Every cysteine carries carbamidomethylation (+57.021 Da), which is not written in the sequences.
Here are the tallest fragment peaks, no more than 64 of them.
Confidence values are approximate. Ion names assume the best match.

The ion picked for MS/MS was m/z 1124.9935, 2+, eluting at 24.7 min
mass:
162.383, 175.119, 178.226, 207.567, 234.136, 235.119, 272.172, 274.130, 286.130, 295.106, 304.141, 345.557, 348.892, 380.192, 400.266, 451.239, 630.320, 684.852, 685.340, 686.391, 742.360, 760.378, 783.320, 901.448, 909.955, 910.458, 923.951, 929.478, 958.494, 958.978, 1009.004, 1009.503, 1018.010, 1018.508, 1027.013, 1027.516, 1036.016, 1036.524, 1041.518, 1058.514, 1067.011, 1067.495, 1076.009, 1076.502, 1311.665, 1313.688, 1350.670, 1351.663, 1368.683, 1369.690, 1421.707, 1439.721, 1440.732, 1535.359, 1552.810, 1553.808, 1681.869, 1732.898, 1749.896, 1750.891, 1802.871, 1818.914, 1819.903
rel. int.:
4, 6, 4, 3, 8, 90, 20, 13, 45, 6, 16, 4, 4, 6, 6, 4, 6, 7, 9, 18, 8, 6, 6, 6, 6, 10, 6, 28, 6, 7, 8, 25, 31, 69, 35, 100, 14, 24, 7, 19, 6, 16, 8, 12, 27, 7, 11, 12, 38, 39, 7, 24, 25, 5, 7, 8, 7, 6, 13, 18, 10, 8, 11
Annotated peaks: y1 (175.119), y2 (272.172), y3 (400.266), y6 (686.391), y9 (929.478), y10 (1058.514), y13 (1311.665), y14 (1368.683), y14++ (684.852), y15 (1439.721), y16 (1552.810), b2 (235.119), y14-H2O (1350.670), y14-NH3 (1351.663), y15-H2O (1421.707), y18-H3PO4 (1749.896), b3-H3PO4 (304.141), b7-H3PO4 (783.320), precursor-H3PO4++ (1076.009), precursor-H3PO4++ isotope (1076.502), y14 isotope (1369.690), y15 isotope (1440.732), y16 isotope (1553.808), y18-H3PO4 isotope (1750.891)
Possible peptides:
  HPS(ph)S(ph)QLAGPGVEGGEGTQKPR [99%]
Modifications: phosphorylation on S3 and phosphorylation on S4
Molecular formula: C87H143N29O37P2
Monoisotopic mass: 2247.9675 Da
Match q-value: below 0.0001
Protein's organism: Mus musculus
Measured neutral mass: 2247.972 Da
Residues whose order the peaks leave open: H1-P2, S3-Q5, P9-V11, G13-E15, G16-Q18

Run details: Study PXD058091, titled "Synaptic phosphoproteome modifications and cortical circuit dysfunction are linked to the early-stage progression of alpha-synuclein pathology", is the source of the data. Sample organism: Mus musculus. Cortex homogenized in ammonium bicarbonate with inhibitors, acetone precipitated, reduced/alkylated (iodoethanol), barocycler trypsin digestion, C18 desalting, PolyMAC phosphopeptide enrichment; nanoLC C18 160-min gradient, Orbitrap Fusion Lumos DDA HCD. Sample details: strain: C57; material: sensorimotor cortex homogenate; treatment: alpha-synuclein preformed fibrils; time: 3 months post-injection; extract: phosphopeptide enrichment (PolyMAC). Digestion was done with trypsin. How were the spectra acquired? On Orbitrap Fusion Lumos, using HCD.